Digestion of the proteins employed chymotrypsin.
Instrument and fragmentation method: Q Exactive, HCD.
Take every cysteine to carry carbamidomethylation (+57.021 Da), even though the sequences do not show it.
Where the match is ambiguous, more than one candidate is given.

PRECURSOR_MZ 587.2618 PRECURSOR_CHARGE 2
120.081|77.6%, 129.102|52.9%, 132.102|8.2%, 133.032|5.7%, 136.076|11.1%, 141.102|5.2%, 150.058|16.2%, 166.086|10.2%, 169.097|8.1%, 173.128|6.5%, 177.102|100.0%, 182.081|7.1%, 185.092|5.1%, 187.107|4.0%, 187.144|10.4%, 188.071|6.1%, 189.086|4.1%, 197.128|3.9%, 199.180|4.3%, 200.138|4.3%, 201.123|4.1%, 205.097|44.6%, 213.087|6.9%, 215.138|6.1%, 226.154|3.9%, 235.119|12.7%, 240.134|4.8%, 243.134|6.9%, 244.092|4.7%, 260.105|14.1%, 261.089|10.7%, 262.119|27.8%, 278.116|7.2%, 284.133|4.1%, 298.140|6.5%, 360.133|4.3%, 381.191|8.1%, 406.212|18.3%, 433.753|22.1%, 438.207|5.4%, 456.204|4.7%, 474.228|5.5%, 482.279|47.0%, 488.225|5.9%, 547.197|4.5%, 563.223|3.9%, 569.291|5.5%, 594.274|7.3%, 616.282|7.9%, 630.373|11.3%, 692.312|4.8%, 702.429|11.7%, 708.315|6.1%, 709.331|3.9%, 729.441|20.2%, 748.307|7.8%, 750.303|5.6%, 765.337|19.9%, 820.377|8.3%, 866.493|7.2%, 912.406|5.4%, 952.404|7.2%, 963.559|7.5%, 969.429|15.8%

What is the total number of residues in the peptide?
It contains 11 residues.

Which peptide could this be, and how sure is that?
GFGFGNGMKQM (99%)

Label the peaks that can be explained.
imm(F) = 120.081 | y1 = 150.058 | a2 = 177.102 | b2 = 205.097 | y2-18 = 260.105 | y2-17 = 261.089 | b3 = 262.119 | y2 = 278.116 | internal GNGM = 360.133 | y3 = 406.212 | b6-17 = 563.223 | y5 = 594.274 | y6 = 708.315 | y7-17 = 748.307 | b8-18 = 750.303 | y7 = 765.337 | y8 = 912.406 | y9-17 = 952.404 | y9 = 969.429